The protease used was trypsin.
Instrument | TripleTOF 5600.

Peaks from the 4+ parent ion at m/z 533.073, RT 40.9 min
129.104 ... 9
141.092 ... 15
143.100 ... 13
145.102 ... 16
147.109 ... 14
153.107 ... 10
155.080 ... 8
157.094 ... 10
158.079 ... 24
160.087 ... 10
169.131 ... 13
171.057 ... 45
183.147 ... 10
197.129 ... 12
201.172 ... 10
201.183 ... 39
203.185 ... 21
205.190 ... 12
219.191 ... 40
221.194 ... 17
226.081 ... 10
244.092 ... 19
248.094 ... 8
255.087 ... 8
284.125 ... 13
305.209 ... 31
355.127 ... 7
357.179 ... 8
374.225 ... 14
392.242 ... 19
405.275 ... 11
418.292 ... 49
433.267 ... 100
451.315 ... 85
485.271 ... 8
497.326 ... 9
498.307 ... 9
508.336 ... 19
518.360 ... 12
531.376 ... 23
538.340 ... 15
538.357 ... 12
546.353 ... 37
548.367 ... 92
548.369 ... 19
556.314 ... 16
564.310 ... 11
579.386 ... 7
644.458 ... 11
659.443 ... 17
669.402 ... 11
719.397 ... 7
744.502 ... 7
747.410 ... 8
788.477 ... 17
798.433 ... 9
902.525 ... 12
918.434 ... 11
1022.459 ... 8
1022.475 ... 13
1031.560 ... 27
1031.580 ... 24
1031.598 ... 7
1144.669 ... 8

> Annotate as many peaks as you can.
451.315: y1; 548.369: y2; 744.502: y4; 433.267: b1; 546.353: b2; 659.443: b3; 788.477: b4; 902.525: b5; 1031.560: b6; 1144.669: b7; 405.275: a1; 518.360: a2; 305.209: whole tag

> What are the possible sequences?
(itraq8)-QILENELQIPVPK(itraq8)
Reliability: very high

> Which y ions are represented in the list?
y1, y2 and y4.

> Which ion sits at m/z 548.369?
The peak at m/z 548.369 is assigned to y2, which represents the last 2 residues (PK), charge 1+.